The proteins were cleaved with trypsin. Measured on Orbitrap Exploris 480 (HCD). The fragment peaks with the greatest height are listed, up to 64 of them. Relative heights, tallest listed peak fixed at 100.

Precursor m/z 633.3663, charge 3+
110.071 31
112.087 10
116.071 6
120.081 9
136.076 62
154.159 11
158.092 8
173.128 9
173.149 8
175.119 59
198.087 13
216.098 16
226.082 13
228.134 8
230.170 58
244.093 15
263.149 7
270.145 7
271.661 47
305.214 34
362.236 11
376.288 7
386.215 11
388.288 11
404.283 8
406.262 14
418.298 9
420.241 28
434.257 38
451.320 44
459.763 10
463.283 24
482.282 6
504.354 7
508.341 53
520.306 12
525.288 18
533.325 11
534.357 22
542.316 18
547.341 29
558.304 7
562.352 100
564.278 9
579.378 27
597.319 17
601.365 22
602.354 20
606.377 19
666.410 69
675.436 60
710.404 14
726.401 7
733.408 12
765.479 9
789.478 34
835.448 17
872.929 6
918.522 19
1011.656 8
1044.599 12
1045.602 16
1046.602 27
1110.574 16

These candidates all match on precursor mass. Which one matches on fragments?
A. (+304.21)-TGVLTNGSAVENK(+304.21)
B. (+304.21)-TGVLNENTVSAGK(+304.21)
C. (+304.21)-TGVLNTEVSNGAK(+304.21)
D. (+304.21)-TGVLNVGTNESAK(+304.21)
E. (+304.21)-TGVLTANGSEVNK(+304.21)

B.

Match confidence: 99%
Fragment assignments: int(SAG-H2O) (198.087), int(SAG) (216.098), cleaved tag (305.214), b1 (406.262), y1 (451.320), b2 (463.283), y2 (508.341), a3 (534.357), b3 (562.352), y3 (579.378), y4 (666.410), b4 (675.436), y5 (765.479), b5 (789.478), b6 (918.522)